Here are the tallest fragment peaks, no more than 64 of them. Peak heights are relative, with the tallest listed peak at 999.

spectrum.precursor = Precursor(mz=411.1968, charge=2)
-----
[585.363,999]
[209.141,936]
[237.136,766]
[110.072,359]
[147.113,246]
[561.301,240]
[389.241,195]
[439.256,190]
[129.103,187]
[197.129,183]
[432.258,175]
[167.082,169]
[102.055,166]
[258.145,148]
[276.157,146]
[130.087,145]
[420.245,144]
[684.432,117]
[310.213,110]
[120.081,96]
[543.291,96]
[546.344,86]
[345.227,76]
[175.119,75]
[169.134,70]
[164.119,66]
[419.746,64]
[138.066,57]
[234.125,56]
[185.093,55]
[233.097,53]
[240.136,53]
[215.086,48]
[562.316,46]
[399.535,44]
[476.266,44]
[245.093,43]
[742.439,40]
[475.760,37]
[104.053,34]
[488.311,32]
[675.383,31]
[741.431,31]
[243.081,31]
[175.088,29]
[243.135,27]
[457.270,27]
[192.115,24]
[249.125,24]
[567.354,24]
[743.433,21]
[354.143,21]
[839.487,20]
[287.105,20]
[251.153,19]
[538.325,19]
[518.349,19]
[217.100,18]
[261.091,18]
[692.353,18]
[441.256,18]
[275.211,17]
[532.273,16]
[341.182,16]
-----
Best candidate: EMESGIR
Confidence: fairly high, 90%
Modifications: none | Formula: C32H56N10O13S | Calculated monoisotopic mass: 820.3749 Da | Mass error: +5.0 ppm | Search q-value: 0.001 | Protein match: Glycosyl transferase, group 1 family protein (DVU_2635, Q728G8) | Protein positions: 369-375 | Organism: Nitratidesulfovibrio vulgaris | Precursor neutral mass: 820.379 Da | Stretches of unproven order: E1-M2, G5-I6
Explained peaks:
| m/z | ion |
|---|---|
| 561.301 | y5+ |
| 432.258 | y4+ |
| 102.055 | a1+ |
| 543.291 | y5-H2O+ |
| 345.227 | y3+ |
| 175.119 | y1+ |
| 233.097 | a2+ |
| 104.053 | M immonium |
| 243.081 | b2-H2O+ |
| 261.091 | b2+ |
Probable second peptide in the scan: HVPVIEK (2+), giving y1+ 147.113, b2+ 237.136, y2+ 276.157, y3+ 389.241, y4+ 488.311, b5+ 546.344, y5+ 585.363, b6+ 675.383, y6+ 684.432

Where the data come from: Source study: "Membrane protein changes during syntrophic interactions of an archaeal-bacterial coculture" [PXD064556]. The study covers Nitratidesulfovibrio vulgaris str. Hildenborough and Methanococcus maripaludis S2. Sample details: material: whole cells; medium: CCMA medium, anaerobic, 37 °C; time: stationary phase. Enzyme: trypsin. Fragmentation was carried out by HCD, with Orbitrap Exploris 480 as the instrument.